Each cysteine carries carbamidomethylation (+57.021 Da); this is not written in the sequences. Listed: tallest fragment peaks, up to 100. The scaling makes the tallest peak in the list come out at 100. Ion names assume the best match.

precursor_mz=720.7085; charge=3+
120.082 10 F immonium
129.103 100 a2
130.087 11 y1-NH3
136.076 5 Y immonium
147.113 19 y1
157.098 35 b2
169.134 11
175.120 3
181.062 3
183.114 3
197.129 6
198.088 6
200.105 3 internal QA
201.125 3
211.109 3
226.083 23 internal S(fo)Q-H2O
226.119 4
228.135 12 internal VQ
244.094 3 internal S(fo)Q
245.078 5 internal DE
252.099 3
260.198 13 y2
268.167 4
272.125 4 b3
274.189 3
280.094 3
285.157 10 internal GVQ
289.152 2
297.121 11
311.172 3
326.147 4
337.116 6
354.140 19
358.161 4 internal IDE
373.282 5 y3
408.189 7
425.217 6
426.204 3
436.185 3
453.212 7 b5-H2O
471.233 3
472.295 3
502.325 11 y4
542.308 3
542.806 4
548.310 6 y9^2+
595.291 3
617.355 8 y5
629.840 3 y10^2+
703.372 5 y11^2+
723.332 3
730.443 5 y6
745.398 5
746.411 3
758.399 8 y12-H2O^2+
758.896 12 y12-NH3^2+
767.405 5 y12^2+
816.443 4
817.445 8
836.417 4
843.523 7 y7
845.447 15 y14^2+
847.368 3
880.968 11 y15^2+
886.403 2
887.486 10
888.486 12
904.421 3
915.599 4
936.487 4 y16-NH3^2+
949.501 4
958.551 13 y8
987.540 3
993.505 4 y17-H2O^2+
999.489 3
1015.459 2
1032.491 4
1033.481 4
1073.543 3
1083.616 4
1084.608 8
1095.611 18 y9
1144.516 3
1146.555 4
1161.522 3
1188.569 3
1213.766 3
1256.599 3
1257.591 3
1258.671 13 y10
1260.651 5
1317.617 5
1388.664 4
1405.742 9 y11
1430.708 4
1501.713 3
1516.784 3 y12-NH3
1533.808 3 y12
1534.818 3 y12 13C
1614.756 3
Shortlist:
  GVS(fo)QAGVQFYHDLIDELIK [0.85]
Modified residues: formylation on S3
Formula: C98H150N24O31
Theoretical neutral mass: 2159.0899 Da
Precursor error: +6.4 ppm
Intensity explained: 61%
Bond coverage: 16 of 18
Measured neutral mass: 2159.104 Da
Residues the ladder does not order: G1-V2, G6-V7

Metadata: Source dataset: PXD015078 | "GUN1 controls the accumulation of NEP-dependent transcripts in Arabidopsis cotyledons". Sample from Arabidopsis thaliana. Proteins were digested with trypsin. MS instrument: Q Exactive.